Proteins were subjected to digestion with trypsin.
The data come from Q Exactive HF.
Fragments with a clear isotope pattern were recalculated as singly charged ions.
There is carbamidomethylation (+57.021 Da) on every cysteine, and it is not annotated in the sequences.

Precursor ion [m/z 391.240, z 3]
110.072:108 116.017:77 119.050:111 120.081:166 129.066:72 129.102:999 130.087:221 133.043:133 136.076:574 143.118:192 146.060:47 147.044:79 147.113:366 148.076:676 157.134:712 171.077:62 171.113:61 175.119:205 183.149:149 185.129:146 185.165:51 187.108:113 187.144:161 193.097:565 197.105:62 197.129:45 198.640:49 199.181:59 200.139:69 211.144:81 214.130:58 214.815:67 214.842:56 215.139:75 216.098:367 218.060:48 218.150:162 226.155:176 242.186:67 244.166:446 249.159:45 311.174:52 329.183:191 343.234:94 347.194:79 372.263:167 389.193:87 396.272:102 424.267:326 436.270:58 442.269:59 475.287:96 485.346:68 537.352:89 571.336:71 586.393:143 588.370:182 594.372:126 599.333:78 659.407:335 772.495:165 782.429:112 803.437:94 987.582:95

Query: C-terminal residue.
Lysine (K)

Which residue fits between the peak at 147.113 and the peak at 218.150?
The residue mass of alanine (A) is 71.037, which matches the gap of 71.037.

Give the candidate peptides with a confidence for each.
ALTNLALKEAK (0.99)

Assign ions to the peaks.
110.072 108 ?
116.017 77 ?
119.050 111 ?
120.081 166 ?
129.066 72 ?
129.102 999 y1-H2O
130.087 221 y1-NH3
133.043 133 ?
136.076 574 ?
143.118 192 ?
146.060 47 ?
147.044 79 ?
147.113 366 y1
148.076 676 ?
157.134 712 a2
171.077 62 ?
171.113 61 ?
175.119 205 ?
183.149 149 ?
185.129 146 b2
185.165 51 ?
187.108 113 ?
187.144 161 ?
193.097 565 ?
197.105 62 ?
197.129 45 ?
198.640 49 ?
199.181 59 ?
200.139 69 y2-H2O
211.144 81 ?
214.130 58 ?
214.815 67 ?
214.842 56 ?
215.139 75 ?
216.098 367 ?
218.060 48 ?
218.150 162 y2
226.155 176 ?
242.186 67 ?
244.166 446 ?
249.159 45 ?
311.174 52 ?
329.183 191 y3-H2O
343.234 94 ?
347.194 79 y3
372.263 167 ?
389.193 87 ?
396.272 102 ?
424.267 326 ?
436.270 58 ?
442.269 59 internal-LTNL
475.287 96 y4
485.346 68 ?
537.352 89 ?
571.336 71 ?
586.393 143 ?
588.370 182 y5
594.372 126 ?
599.333 78 ?
659.407 335 y6
772.495 165 y7
782.429 112 ?
803.437 94 ?
987.582 95 y9